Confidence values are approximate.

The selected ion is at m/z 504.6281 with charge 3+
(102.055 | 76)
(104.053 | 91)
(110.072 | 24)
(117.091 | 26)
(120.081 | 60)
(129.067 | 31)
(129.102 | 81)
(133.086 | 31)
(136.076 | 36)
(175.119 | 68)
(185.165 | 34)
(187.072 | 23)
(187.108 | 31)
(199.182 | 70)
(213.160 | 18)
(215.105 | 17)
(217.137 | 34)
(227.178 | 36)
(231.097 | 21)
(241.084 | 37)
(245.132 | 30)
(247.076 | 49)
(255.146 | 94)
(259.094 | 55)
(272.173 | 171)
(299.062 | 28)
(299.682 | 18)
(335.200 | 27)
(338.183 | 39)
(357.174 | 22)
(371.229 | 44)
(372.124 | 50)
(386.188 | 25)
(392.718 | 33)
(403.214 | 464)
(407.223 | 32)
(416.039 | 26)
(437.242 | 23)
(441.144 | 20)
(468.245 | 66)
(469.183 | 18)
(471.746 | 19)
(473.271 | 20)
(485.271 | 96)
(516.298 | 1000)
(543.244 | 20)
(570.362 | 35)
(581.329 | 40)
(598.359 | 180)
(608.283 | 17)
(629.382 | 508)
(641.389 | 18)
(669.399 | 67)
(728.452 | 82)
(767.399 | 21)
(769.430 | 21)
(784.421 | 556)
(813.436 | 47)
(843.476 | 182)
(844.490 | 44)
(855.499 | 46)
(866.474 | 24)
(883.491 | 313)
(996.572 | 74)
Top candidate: KIENLADVLIMPR
Estimated probability: 0.99
Modifications: none; Chemical formula: C67H118N18O19S; Mass error: +5.5 ppm; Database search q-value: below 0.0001; Protein match: tRNA-t(6)A37 methylthiotransferase (MMP0412, Q6M059); Residues: 84-96; Protein's organism: Methanococcus maripaludis; Neutral mass: 1510.862 Da; Residues the ladder does not order: K1-E3
Interpreted peaks:
(102.055 | 76) = immonium E
(104.053 | 91) = immonium M
(110.072 | 24) = unassigned
(117.091 | 26) = unassigned
(120.081 | 60) = unassigned
(129.067 | 31) = unassigned
(129.102 | 81) = unassigned
(133.086 | 31) = unassigned
(136.076 | 36) = unassigned
(175.119 | 68) = y_1
(185.165 | 34) = int VL-CO
(187.072 | 23) = int AD
(187.108 | 31) = int DV-CO
(199.182 | 70) = int LI-CO
(213.160 | 18) = int VL
(215.105 | 17) = int DV
(217.137 | 34) = int IM-CO
(227.178 | 36) = int LI
(231.097 | 21) = unassigned
(241.084 | 37) = unassigned
(245.132 | 30) = int IM
(247.076 | 49) = unassigned
(255.146 | 94) = y_2-NH3
(259.094 | 55) = unassigned
(272.173 | 171) = y_2
(299.062 | 28) = unassigned
(299.682 | 18) = b_5 2+
(335.200 | 27) = b_6 2+
(338.183 | 39) = unassigned
(357.174 | 22) = unassigned
(371.229 | 44) = b_3
(372.124 | 50) = unassigned
(386.188 | 25) = y_3-NH3
(392.718 | 33) = b_7 2+
(403.214 | 464) = y_3
(407.223 | 32) = unassigned
(416.039 | 26) = unassigned
(437.242 | 23) = unassigned
(441.144 | 20) = unassigned
(468.245 | 66) = b_4-NH3
(469.183 | 18) = unassigned
(471.746 | 19) = unassigned
(473.271 | 20) = unassigned
(485.271 | 96) = b_4
(516.298 | 1000) = y_4
(543.244 | 20) = unassigned
(570.362 | 35) = a_5
(581.329 | 40) = b_5-NH3
(598.359 | 180) = b_5
(608.283 | 17) = unassigned
(629.382 | 508) = y_5
(641.389 | 18) = unassigned
(669.399 | 67) = b_6
(728.452 | 82) = y_6
(767.399 | 21) = b_7-NH3
(769.430 | 21) = unassigned
(784.421 | 556) = b_7
(813.436 | 47) = unassigned
(843.476 | 182) = y_7
(844.490 | 44) = unassigned
(855.499 | 46) = a_8
(866.474 | 24) = unassigned
(883.491 | 313) = b_8
(996.572 | 74) = b_9

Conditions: Organisms in this study: Nitratidesulfovibrio vulgaris str. Hildenborough and Methanococcus maripaludis S2. Proteolysis: trypsin. The fragmentation method was HCD, and the measurements were made on Orbitrap Exploris 480.